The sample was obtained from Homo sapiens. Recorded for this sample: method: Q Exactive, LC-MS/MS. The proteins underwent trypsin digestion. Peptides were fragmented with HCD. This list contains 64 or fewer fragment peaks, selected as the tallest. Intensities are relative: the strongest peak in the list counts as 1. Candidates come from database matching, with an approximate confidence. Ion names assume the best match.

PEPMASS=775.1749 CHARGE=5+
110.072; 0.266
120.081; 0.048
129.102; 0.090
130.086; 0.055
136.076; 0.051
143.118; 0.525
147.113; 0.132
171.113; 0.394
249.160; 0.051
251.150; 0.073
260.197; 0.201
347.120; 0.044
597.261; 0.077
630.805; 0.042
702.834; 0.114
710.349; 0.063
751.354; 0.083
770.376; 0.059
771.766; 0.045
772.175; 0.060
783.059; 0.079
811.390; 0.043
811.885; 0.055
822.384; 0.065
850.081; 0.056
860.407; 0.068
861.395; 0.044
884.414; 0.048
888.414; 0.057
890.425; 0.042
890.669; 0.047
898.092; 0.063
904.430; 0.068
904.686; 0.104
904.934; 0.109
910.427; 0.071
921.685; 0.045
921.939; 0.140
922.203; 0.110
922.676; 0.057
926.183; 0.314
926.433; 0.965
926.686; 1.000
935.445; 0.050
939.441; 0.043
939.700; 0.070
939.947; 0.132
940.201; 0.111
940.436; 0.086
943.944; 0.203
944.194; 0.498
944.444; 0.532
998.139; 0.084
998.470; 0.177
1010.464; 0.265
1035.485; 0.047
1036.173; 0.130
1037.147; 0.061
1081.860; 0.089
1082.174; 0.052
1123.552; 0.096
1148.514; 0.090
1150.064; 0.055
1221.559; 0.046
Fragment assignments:
- 147.113: y1+ +K
- 260.197: y2+ +L
- 751.354: y7+
- 822.384: y8+ +A
- 1010.464: y10+ +ST
- 1123.552: y11+ +L
- 630.805: y12++ +H
- 702.834: y14++ +SG
- 850.081: y25+++
- 888.414: y26+++ +D
- 998.139: y29+++ +TDI
- 171.113: b2+ +VA
- 129.102: y1-H2O+
- 130.086: y1-NH3+
- 143.118: a2+
- 771.766: parent-NH3^5
- 347.120: int. SGSD
- 110.072: imm(H)
- 998.470: y29+++ 13C
Best candidate: VASGSDLHLTDIDSDSNRGSVILDSGHLSTASSSDDLK 90%
Mods: none
Chemical formula: C158H259N47O66
Cleavages seen: 12 of 37
From protein: Unconventional myosin-XVIIIa (MYO18A, Q92614)
Residues: 70-107
Organism: Homo sapiens